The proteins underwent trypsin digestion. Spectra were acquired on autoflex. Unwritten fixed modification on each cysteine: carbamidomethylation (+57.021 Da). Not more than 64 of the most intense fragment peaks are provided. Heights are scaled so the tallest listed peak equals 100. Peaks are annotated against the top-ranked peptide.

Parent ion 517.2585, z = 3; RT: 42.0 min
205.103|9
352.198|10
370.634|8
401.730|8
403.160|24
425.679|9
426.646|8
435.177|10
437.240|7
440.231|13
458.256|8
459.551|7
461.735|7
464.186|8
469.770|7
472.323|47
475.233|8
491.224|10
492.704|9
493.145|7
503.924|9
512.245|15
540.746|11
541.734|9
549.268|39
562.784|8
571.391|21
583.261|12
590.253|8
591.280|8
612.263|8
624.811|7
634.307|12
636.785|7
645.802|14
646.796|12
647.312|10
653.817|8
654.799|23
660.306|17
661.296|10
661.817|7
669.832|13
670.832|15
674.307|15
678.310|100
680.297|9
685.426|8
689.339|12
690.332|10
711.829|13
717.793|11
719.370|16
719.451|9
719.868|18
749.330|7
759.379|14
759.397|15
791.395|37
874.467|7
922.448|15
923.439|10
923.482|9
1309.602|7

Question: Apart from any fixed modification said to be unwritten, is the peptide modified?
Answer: No, there is none to report.

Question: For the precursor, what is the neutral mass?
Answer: The expression (m/z − 1.00728) × 3 evaluates to 1548.754 Da.

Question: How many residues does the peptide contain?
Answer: A total of 13 residues.

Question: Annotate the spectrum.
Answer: {"403.160": "int EIC", "512.245": "y8²⁺", "549.268": "y4", "645.802": "y11-H2O²⁺", "654.799": "y11²⁺", "660.306": "y5-H2O", "678.310": "y5", "791.395": "y6"}

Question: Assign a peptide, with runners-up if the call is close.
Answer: IKPGMTMIEICEK
Confidence: firm, 99%

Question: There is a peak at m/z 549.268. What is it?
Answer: Assignment for m/z 549.268: y4, i.e. the last 4 residues (ICEK), charge 1+.